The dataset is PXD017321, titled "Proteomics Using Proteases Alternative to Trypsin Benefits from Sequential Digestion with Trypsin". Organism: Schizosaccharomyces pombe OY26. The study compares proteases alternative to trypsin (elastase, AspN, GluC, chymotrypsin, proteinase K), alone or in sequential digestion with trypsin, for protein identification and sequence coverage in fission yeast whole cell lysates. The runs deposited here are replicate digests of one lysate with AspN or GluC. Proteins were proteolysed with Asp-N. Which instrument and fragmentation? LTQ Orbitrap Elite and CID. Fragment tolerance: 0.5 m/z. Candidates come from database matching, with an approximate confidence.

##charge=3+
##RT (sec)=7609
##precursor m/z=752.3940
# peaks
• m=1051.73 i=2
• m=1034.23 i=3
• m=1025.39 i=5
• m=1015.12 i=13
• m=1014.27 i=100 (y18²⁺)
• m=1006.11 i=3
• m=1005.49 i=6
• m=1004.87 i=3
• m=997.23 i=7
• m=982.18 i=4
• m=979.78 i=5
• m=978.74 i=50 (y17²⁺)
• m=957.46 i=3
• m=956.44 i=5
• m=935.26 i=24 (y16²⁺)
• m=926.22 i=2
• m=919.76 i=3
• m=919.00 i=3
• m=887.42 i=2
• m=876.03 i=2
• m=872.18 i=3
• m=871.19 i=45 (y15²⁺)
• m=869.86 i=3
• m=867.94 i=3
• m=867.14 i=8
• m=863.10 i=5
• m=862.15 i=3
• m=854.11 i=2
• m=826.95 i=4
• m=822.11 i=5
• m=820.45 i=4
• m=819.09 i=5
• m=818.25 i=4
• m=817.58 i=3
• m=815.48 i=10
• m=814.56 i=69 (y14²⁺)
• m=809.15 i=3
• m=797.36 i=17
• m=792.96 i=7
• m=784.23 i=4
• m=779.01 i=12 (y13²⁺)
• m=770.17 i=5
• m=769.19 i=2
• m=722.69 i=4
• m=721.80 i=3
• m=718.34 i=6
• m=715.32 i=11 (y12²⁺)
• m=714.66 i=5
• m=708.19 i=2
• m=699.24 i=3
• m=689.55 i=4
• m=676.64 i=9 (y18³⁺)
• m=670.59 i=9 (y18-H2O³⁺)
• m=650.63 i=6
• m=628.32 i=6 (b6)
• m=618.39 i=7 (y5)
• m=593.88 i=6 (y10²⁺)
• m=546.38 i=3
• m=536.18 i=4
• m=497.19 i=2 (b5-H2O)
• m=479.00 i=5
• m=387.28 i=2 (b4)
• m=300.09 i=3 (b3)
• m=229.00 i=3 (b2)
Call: DIASQIAQELDDPLKWRSLG (almost certain, 99%)
Modified residues: none; Calculated monoisotopic mass: 2254.1594 Da; Matched intensity: 62%; Bonds covered: 9 of 19; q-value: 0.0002; Precursor neutral mass: 2254.160 Da